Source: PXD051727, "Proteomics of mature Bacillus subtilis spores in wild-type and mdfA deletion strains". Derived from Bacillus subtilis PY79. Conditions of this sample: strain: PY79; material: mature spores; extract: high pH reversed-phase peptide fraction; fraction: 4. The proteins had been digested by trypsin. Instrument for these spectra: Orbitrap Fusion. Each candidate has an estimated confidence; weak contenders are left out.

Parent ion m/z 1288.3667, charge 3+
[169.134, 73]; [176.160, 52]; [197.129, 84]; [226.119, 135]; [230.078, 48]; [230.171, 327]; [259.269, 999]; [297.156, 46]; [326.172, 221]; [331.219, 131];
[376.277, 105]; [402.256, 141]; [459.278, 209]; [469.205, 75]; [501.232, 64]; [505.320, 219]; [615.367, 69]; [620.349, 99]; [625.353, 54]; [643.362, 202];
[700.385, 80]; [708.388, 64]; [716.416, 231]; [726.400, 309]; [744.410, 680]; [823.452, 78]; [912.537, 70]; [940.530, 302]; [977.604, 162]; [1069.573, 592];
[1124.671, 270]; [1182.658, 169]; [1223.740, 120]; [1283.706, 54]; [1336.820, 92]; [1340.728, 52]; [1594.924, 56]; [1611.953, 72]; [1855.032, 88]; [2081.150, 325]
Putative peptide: (tmt)-TAGPSTPVEITGLN(deam)DVPQAGDQFLVFK(tmt)DEK(tmt) at M+1
Confidence: 85%
Chemical formula: C165[13C]12H280N37[15N]3O55 | Monoisotopic mass: 3861.0656 Da | Bond coverage: 19 of 29 | Organism: Bacillus subtilis | Measured neutral mass: 3862.078 Da (M+1 peak)
Assignments: 744.41 is b6, 1069.57 is b9, 230.17 is cleaved tag, 726.40 is b6-H2O, 940.53 is b8, 1124.67 is y5, 716.42 is a6, 326.17 is internal PVE, 505.32 is y2, 459.28 is b3, 643.36 is b5, 1182.66 is b10, 977.60 is y4, 402.26 is b2, 226.12 is internal PQ, 331.22 is b1, 1223.74 is y6, 376.28 is y1, 620.35 is y3, 1336.82 is y7, 1855.03 is y12, 197.13 is internal PV, 823.45 is b7-H2O, 469.21 is internal PQAGD, 169.13 is internal PV-CO, 1611.95 is y9, 912.54 is a8, 615.37 is a5, 1594.92 is y9-NH3, 1283.71 is b11, 625.35 is b5-H2O, 1340.73 is b12, 297.16 is internal PQA